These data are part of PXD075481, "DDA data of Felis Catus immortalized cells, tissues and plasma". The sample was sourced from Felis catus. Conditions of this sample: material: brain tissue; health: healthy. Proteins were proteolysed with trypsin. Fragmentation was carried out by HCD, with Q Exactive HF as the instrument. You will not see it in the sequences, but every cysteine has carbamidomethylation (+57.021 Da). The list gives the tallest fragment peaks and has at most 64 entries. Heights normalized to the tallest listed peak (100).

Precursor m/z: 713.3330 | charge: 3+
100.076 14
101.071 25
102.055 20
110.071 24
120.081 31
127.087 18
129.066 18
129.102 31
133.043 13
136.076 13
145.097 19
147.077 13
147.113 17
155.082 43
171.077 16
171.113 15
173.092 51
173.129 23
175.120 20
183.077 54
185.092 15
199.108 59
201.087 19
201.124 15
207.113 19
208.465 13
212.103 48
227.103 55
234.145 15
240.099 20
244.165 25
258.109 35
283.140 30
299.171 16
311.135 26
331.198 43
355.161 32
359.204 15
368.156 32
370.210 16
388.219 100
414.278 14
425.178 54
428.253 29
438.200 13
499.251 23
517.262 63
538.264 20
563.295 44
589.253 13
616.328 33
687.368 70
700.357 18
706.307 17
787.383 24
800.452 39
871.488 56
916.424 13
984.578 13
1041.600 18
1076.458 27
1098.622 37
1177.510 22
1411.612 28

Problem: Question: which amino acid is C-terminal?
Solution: Arginine [R].

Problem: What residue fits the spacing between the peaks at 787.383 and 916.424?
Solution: The residue mass of glutamate (E) is 129.043, which matches the gap of 129.041.

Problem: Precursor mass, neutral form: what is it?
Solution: 2136.977 Da, from (m/z − 1.00728) × 3.

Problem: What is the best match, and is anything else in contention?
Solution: ATPEQTVSFTCESHGFSPR
Probability: 99%

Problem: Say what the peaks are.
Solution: 101.071 -> immonium Q | 102.055 -> immonium E | 110.071 -> immonium H | 120.081 -> immonium F | 133.043 -> immonium C(cam) | 145.097 -> a2 | 155.082 -> b2-H2O | 173.092 -> b2 | 175.120 -> y1 | 355.161 -> PEQ internal | 359.204 -> y3 | 563.295 -> y5 | 589.253 -> y10 2+ | 700.357 -> y6 | 706.307 -> y12 2+ | 787.383 -> y7 | 916.424 -> y8 | 1076.458 -> y9 | 1177.510 -> y10 | 1411.612 -> y12